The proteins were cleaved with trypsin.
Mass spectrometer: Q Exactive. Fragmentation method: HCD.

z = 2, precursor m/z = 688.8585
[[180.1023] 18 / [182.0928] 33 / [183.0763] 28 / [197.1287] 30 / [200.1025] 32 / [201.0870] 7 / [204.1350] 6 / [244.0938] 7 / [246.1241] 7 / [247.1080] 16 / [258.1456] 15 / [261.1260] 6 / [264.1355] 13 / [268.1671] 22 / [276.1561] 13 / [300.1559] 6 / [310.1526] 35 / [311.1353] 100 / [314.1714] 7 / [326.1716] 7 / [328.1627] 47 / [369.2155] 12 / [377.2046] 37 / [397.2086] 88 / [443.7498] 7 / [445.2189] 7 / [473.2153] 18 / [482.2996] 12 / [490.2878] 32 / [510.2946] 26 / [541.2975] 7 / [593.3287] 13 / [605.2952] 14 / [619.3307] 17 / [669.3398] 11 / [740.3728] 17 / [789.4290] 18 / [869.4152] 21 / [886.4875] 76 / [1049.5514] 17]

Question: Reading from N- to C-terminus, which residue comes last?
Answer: Residue: lysine (K).

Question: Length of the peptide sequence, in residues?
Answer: It contains 12 residues.

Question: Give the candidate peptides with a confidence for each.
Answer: QAQYPVAEITEK 0.99

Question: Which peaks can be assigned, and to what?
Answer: b3-17 (311.1353); internal PVAE (397.2086); y8 (886.4875); b3 (328.1627); y3 (377.2046); b3-18 (310.1526); b2-18 (182.0928); y4 (490.2878); b2 (200.1025); internal PV (197.1287); b2-17 (183.0763); internal PVAEI (510.2946); internal PVA (268.1671); b8-18 (869.4152); y7 (789.4290); b4-18 (473.2153); y5 (619.3307); y9 (1049.5514); b7-18 (740.3728); y2-18 (258.1456); y2 (276.1561); b6-18 (669.3398); internal AEI (314.1714); internal AE (201.0870); y8^2+ (443.7498); internal VAE (300.1559); internal YP (261.1260)

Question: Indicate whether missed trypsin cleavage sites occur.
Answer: No site was missed.

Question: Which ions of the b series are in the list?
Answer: b2 and b3.